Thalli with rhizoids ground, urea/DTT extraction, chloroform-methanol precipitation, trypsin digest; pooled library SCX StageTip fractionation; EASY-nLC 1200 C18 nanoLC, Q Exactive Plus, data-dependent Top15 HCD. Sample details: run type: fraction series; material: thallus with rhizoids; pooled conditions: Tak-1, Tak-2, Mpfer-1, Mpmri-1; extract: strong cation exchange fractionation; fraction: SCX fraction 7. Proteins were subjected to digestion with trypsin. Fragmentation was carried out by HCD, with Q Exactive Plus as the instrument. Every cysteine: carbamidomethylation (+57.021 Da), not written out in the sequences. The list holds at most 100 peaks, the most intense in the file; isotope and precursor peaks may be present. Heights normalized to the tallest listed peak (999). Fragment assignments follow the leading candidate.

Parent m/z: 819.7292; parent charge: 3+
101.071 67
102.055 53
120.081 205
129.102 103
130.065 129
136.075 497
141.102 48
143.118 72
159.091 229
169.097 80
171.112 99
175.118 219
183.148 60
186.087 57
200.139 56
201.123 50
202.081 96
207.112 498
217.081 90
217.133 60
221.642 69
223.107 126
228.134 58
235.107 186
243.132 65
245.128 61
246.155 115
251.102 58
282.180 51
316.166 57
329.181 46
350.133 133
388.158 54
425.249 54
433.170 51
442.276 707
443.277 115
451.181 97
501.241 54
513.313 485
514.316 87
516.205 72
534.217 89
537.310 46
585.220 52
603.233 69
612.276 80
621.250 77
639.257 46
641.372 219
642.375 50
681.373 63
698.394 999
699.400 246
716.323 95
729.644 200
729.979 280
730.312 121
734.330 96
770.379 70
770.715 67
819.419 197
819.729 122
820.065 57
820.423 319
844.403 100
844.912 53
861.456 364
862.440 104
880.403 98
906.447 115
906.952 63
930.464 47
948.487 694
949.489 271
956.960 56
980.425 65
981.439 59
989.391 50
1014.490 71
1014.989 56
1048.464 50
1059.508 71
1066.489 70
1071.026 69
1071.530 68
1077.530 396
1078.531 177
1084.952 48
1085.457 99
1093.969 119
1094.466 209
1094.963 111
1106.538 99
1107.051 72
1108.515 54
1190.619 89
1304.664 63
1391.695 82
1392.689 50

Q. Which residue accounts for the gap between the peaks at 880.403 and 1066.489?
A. They sit 186.086 apart, and that matches tryptophan (W) (residue mass 186.079).

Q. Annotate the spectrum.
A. y1+ +R 175.118, y2+ +A 246.155, y4+ +PV 442.276, y4++ 221.642, y5+ +A 513.313, y6+ +Q 641.372, y7+ +G 698.394, y8+ +Y 861.456, y9+ +S 948.487, y10+ +E 1077.530, y11+ +L 1190.619, y12+ +N 1304.664, y13+ +S 1391.695, b2+ +SF 235.107, b3+ +D 350.133, b4+ +T 451.181, b6+ +TS 639.257, b8+ +LQ 880.403, b9+ +W 1066.489, y4-NH3+ 425.249, y15-H2O++ 844.403, b4-H2O+ 433.170, b5-H2O+ 534.217, b6-H2O+ 621.250, b7-H2O+ 734.330, b9-H2O+ 1048.464, a2+ 207.112, precursor+++ 819.729, int. AP-CO 141.102, int. VA-CO 143.118, int. AP 169.097, int. VA 171.112, int. GQ 186.087, int. NL-CO 200.139, int. SL 201.123, int. SN 202.081, int. DT 217.081, int. SY-CO 223.107, int. NL 228.134, int. LE 243.132, int. SY 251.102, int. SLQ 329.181, int. WSN 388.158, int. WSNL 501.241, imm(Q) 101.071, imm(E) 102.055, imm(F) 120.081, imm(Y) 136.075, imm(W) 159.091, y4+ isotope 443.277, y5+ isotope 514.316, y6+ isotope 642.375, y7+ isotope 699.400, precursor+++ isotope 820.065, y15-H2O++ isotope 844.912, y9+ isotope 949.489, y10+ isotope 1078.531, y13+ isotope 1392.689

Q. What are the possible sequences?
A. SFDTTSLQWSNLESYGQAPVAR
Assignment confidence: very high
Other candidates: nothing close

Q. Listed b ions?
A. b2, b3, b4, b6, b8 and b9.

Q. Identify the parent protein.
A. ACB domain-containing protein (AXG93_4101s1150, A0A176VB61), residues 366 to 387; it is shared, with other genes numbering 1.

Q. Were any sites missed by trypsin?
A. No missed cleavages.

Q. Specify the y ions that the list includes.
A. y1, y2, y4, y5, y6, y7, y8, y9, y10, y11, y12 and y13.